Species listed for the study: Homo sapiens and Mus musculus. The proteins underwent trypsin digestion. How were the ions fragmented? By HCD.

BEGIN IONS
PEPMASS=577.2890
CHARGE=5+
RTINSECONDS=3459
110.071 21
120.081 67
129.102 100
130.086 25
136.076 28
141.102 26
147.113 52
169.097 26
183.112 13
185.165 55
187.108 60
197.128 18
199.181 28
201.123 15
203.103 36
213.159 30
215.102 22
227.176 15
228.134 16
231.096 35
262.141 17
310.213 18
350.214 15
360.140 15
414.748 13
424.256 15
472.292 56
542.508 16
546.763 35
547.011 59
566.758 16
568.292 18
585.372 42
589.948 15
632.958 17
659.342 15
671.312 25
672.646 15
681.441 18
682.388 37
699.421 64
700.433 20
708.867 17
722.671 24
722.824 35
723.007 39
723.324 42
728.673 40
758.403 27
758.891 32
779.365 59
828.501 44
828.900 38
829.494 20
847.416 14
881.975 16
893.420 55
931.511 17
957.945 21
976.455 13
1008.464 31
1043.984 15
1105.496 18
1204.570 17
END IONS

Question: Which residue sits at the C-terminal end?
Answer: Lysine, written K.

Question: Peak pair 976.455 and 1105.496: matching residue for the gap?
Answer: It works out to 129.041, which fits glutamate (E) (residue mass 129.043).

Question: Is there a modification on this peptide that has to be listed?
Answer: No reportable modification.

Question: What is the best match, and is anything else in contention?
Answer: KFPVLNPATEEVICHVEEGDKADVDK 0.99

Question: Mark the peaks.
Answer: Imm-H = 110.071, Imm-F = 120.081, y1-H2O = 129.102, y1-NH3 = 130.086, int PA-CO = 141.102, y1 = 147.113, int PA = 169.097, int VL-CO = 185.165, int DV-CO = 187.108, int PV = 197.128, int TE-CO = 203.103, int VL = 213.159, int DV = 215.102, b4-NH3 2+ = 228.134, int TE = 231.096, y2 = 262.141, int PVL = 310.213, b6 2+ = 350.214, int TEE = 360.140, int PVLN = 424.256, b4 = 472.292, b5 = 585.372, y12 2+ = 671.312, y18 3+ = 672.646, b6-NH3 = 682.388, b6 = 699.421, y13 2+ = 722.824, y13 2+ isotope = 723.324, y20 3+ = 728.673, y14 2+ = 779.365, y15 2+ = 828.900, y8 = 847.416, y16 2+ = 893.420, y17 2+ = 957.945, y9 = 976.455, y18 2+ = 1008.464, y19 2+ = 1043.984, y10 = 1105.496, y11 = 1204.570

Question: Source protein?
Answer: Aldehyde dehydrogenase 1A1 (Aldh1a1, P24549, Mus musculus), residues 37 to 62 (other genes whose proteins hold it: 1).

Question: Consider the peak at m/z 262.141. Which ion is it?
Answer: You are looking at y2 at m/z 262.141, which corresponds to the last 2 residues (DK), charge 1+.

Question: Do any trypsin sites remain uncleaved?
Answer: Missed sites: 2, after K1 and K21.

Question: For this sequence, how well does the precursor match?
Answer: The theoretical value, m/z 577.2906, yields a relative error of -2.8 ppm.